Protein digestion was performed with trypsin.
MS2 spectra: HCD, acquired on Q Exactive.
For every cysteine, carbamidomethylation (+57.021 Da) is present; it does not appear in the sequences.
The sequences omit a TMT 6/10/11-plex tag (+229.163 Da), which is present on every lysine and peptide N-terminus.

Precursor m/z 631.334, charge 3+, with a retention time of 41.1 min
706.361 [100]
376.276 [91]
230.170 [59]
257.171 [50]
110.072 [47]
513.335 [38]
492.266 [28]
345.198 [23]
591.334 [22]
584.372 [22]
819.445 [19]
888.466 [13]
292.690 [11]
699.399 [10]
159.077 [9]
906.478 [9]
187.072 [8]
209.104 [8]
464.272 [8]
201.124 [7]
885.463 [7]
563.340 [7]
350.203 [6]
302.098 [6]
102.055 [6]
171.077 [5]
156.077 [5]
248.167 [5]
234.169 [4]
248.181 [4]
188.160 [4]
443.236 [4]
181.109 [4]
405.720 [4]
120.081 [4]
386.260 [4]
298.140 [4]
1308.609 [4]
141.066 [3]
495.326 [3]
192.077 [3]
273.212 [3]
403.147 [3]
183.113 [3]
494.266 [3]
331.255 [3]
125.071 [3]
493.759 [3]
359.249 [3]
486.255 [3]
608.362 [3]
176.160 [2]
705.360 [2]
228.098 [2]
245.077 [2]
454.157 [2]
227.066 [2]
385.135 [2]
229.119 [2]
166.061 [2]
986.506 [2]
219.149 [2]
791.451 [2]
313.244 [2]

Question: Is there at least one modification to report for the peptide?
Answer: No, nothing to report.

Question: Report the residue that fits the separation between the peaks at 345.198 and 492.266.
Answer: Here the gap is 147.068, a match for phenylalanine (F) with its residue mass of 147.068.

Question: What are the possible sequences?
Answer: DFVDLSTGEDAHK
Assignment confidence: high, 99%
Other contenders: none

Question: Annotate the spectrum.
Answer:
b4: 706.361
y1: 376.276
tag ion: 230.170
y2^2: 257.171
H immonium: 110.072
y2: 513.335
b2: 492.266
b1: 345.198
b3: 591.334
y3: 584.372
b5: 819.445
b6-H2O: 888.466
y3^2: 292.690
y4: 699.399
internal TG: 159.077
b6: 906.478
internal GE: 187.072
internal AH: 209.104
a2: 464.272
internal LS: 201.124
y6: 885.463
a3: 563.340
y4^2: 350.203
internal GED: 302.098
E immonium: 102.055
y6^2: 443.236
internal AH-CO: 181.109
y5-H2O^2: 405.720
F immonium: 120.081
b10: 1308.609
internal TG-H2O: 141.066
y2-H2O: 495.326
internal TGED: 403.147
internal LS-H2O: 183.113
y7^2+i: 494.266
y7^2: 493.759
y1-NH3: 359.249
internal ED: 245.077
internal ED-H2O: 227.066
internal DL: 229.119
y7: 986.506
a5: 791.451